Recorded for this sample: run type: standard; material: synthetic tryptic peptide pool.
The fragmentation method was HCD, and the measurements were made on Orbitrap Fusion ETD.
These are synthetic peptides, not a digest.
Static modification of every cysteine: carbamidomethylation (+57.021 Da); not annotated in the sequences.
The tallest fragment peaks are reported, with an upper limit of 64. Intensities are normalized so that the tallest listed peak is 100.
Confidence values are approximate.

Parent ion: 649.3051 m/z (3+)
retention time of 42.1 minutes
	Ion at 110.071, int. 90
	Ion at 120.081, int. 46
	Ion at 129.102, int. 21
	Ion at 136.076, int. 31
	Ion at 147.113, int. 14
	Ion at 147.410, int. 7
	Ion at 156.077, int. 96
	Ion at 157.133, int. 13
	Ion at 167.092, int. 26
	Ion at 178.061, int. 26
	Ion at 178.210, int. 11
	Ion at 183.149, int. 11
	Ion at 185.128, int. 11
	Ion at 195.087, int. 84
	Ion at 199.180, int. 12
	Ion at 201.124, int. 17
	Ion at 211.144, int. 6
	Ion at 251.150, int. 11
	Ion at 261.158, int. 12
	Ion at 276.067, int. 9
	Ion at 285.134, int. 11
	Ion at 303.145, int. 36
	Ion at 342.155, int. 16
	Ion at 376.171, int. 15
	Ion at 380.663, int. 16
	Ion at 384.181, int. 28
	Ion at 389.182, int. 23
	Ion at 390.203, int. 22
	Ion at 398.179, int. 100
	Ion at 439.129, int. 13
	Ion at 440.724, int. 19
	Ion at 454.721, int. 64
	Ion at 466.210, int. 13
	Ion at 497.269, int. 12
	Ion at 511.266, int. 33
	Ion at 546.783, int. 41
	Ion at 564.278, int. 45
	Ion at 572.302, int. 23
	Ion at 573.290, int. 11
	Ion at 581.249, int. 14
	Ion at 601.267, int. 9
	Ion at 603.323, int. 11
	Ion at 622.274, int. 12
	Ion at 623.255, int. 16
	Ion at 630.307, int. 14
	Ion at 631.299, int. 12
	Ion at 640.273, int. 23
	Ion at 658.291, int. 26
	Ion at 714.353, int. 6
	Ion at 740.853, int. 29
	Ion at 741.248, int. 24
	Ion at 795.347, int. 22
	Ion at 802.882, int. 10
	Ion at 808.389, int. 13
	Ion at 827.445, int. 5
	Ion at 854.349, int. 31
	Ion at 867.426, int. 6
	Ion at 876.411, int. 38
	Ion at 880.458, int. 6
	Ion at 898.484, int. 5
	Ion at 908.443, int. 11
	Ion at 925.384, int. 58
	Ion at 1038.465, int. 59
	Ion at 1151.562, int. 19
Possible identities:
1) GHFNTTHLLALCDYFH - 99%
Chemical formula: C89H124N24O24S; Monoisotopic mass: 1944.8941 Da; Mass error: -0.3 ppm; Backbone bonds with an ion: 11 of 15; Observed mass: 1944.893 Da; Order not shown by the fragments: G1-H2, N4-T6, C12-D13
Annotated peaks:
| m/z | ion |
|---|---|
| 156.077 | y1 |
| 303.145 | y2 |
| 466.210 | y3 |
| 854.349 | y6 |
| 925.384 | y7 |
| 1038.465 | y8 |
| 1151.562 | y9 |
| 802.882 | y13++ |
| 876.411 | y14++ |
| 195.087 | b2 |
| 342.155 | b3 |
| 658.291 | b6 |
| 795.347 | b7 |
| 398.179 | b7++ |
| 908.443 | b8 |
| 454.721 | b8++ |
| 511.266 | b9++ |
| 546.783 | b10++ |
| 603.323 | b11++ |
| 740.853 | b13++ |
| 285.134 | y2-H2O |
| 640.273 | b6-H2O |
| 167.092 | a2 |
| 630.307 | a6 |
| 157.133 | int(LA-CO) |
| 185.128 | int(LA) |
| 251.150 | int(HL) |
| 276.067 | int(CD) |
| 439.129 | int(CDY) |
| 110.071 | immonium H |
| 120.081 | immonium F |
| 136.076 | immonium Y |